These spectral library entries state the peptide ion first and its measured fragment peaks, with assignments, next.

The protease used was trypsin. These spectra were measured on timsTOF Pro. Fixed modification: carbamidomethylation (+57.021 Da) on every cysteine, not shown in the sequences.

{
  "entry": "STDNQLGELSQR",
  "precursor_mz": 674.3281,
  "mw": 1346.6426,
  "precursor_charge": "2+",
  "m_z": [202.015,229.091,373.141,374.136,390.211,392.154,424.147,466.694,479.217,487.753,503.290,518.257,530.285,546.216,553.774,557.242,580.270,583.818,609.333,615.801,632.336,643.270,651.273,657.833,659.809,665.841,666.845,689.357,690.387,726.414,739.445,756.473,802.440,899.522,930.497,940.478,940.514,943.476,1045.540,1349.683],
  "RelativeIntensity": [0.118,0.129,0.131,0.113,0.155,0.146,0.111,0.124,0.133,0.129,0.256,0.135,0.104,0.113,0.109,0.102,0.131,0.207,0.105,0.122,0.318,0.109,0.211,0.140,0.131,0.116,0.146,1.000,0.142,0.111,0.138,0.147,0.444,0.111,0.124,0.131,0.185,0.120,0.105,0.498],
  "assignment": ["","","","","y3","","","","","","y4","","","b5","","","","","","","y5","","","","","","","y6","","","","","y7","","y8","","","","",""]
}
Confidence: 99%